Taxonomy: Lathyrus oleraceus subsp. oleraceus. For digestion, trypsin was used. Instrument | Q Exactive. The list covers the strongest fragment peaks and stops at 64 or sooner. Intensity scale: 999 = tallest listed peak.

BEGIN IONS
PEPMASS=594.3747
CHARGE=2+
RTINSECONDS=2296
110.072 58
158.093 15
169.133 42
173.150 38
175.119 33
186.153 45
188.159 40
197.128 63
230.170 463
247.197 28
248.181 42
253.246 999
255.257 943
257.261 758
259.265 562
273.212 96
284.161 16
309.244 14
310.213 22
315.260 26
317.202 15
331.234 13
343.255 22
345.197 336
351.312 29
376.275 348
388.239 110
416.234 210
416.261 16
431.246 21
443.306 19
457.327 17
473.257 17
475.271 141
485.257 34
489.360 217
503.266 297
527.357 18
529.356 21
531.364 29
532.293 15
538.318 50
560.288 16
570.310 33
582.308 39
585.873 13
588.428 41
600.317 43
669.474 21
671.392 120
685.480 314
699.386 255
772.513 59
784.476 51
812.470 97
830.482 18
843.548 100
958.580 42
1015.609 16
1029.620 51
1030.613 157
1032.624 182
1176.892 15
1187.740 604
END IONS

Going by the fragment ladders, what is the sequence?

Precursor m/z 594.3747 at 2+ works out to 1186.735 Da neutral mass.

y ions, from the C-terminus, starting at water plus a proton (19.018):
y1 376.275: +357.257 = K(+229.16)
y2 489.360: +113.085 = L/I
y3 588.428: +99.068 = V
y4 685.480: +97.052 = P
y5 772.513: +87.033 = S
y6 843.548: +71.035 = A
Mass difference, last y ion to MH+: 344.19 = D with the terminal +229.16

b series, N-terminal end first, starting from the mass of a proton (1.007):
b1 345.197: +344.190 = D with the terminal +229.16
b2 416.234: +71.037 = A
b3 503.266: +87.032 = S
b4 600.317: +97.051 = P
b5 699.386: +99.069 = V
b6 812.470: +113.084 = L/I
Gap from the last b ion to MH+ - H2O: 357.26 = K(+229.16)

The peptide [+229.1629]-DASPVIK[+229.1629] is the match, with a theoretical mass of 1186.733 Da. Note that the steps do not separate L from I.

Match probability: 99%
Annotation:
mz,ion
230.170,intact tag
284.161,internal SPV
310.213,internal PVI
317.202,a1
345.197,b1
376.275,y1
388.239,a2
416.234,b2
475.271,a3
485.257,b3-18
489.360,y2
503.266,b3
582.308,b4-18
588.428,y3
600.317,b4
671.392,a5
685.480,y4
699.386,b5
772.513,y5
784.476,a6
812.470,b6
843.548,y6
1187.740,prec